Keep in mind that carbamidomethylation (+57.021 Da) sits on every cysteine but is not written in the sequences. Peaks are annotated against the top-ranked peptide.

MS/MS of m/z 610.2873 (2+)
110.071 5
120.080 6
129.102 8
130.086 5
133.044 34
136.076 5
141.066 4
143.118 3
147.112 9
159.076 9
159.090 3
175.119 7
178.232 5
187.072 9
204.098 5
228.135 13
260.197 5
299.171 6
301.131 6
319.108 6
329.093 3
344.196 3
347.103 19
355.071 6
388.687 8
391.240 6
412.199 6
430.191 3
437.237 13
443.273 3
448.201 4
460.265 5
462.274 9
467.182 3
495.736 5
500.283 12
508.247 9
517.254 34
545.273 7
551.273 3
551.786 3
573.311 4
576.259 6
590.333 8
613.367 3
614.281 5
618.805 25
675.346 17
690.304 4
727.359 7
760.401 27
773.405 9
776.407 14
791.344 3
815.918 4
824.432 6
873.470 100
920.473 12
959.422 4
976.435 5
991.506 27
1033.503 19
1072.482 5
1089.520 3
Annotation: 129.102 is y1-H2O, 130.086 is y1-NH3, 133.044 is imm(C(cam)), 147.112 is y1, 159.076 is a2, 159.090 is imm(W), 187.072 is b2, 260.197 is y2, 319.108 is a3, 329.093 is b3-H2O, 347.103 is b3, 391.240 is y3, 412.199 is int PWQ, 437.237 is y7^2, 462.274 is y4, 517.254 is y8^2, 573.311 is y5-NH3, 590.333 is y5, 614.281 is int PWQAM, 727.359 is int PWQAML, 776.407 is y6, 873.470 is y7, 1033.503 is y8
Candidate: GECPWQAMLK - near certain
Elemental formula: C53H82N14O15S2; Precursor error: +6.1 ppm; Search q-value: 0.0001; Observed mass: 1218.560 Da
Likely also present: VQAFCIPLDR, charge 2, m/z 609.82; its peaks: 175.119 is y1, 228.135 is b2, 299.171 is b3, 500.283 is y4, 613.367 is y5, 773.405 is y6, 920.473 is y7, 991.506 is y8

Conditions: Proteins were proteolysed with trypsin. Instrument and fragmentation method: Orbitrap Fusion Lumos, HCD.